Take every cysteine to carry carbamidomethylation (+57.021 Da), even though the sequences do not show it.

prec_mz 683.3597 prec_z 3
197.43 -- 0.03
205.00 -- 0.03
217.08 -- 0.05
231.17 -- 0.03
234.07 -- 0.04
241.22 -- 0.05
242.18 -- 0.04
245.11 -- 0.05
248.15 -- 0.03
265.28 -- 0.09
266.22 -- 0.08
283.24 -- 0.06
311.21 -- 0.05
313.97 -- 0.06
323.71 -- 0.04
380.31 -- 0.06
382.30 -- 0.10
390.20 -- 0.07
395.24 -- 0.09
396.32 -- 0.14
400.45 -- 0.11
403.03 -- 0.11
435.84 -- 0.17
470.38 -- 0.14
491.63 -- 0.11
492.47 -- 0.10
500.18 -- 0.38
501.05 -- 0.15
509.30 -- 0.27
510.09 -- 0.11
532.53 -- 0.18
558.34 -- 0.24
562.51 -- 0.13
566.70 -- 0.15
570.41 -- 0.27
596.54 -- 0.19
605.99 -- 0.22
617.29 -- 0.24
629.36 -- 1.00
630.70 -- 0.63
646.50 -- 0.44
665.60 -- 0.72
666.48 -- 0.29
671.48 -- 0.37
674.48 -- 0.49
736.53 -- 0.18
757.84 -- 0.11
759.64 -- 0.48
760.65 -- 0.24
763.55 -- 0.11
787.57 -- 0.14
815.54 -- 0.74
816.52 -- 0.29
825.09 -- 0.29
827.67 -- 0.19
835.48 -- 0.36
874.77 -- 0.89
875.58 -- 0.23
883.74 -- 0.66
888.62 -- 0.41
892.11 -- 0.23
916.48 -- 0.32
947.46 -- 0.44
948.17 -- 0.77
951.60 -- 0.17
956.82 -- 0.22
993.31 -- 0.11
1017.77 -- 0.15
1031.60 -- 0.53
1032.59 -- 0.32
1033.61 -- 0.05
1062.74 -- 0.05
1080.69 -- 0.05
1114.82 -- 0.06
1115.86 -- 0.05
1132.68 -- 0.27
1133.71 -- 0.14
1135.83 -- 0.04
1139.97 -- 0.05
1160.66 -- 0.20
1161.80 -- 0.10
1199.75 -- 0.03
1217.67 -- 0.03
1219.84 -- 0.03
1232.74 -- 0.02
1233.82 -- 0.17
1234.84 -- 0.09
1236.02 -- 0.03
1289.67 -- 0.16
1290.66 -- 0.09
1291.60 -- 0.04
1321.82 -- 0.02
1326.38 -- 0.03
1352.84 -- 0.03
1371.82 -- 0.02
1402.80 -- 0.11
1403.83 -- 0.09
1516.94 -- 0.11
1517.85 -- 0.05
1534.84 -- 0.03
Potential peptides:
#1 R[Label:13C(6)15N(4)]VEYAWTDEELNK[Label:13C(6)15N(2)]LQK[Label:13C(6)15N(2)] (0.99)
Modified residues: a heavy SILAC label on R1, a heavy SILAC label on K13 and a heavy SILAC label on K16
Chemical formula: C72[13C]18H140N16[15N]8O29
Precursor mass error: -0.6 ppm
Matched intensity: 49%
Cleavages seen: 14 of 15
Measured neutral mass: 2047.057 Da
Residues the ladder does not order: R1-V2
Peak identities:
248.15  b2-H2O
265.28  y2-H2O
283.24  y2
323.71  y5 2+
380.31  y6 2+
395.24  b3
396.32  y3
509.30  y8 2+
532.53  y4
558.34  b4
566.70  y9 2+
617.29  y10 2+
629.36  b5
646.50  y5
759.64  y6
760.65  y6 isotope
815.54  b6
816.52  b6 isotope
827.67  y13 2+
883.74  b14 2+
888.62  y7
892.11  y14 2+
916.48  b7
947.46  b15 2+
1017.77  y8
1031.60  b8
1032.59  b8 isotope
1132.68  y9
1133.71  y9 isotope
1160.66  b9
1161.80  b9 isotope
1233.82  y10
1234.84  y10 isotope
1289.67  b10
1290.66  b10 isotope
1402.80  b11 or y11-NH3

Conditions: The specimen is from Staphylococcus aureus subsp. aureus str. Newman. Sample details: strain: Newman; material: cells; medium: chemically defined medium without methionine; treatment: methionine addition after methionine deprivation; dose: 10 mM methionine. Proteins were cut into peptides with trypsin. Fragment masses are of low resolution, good to about 0.5 m/z.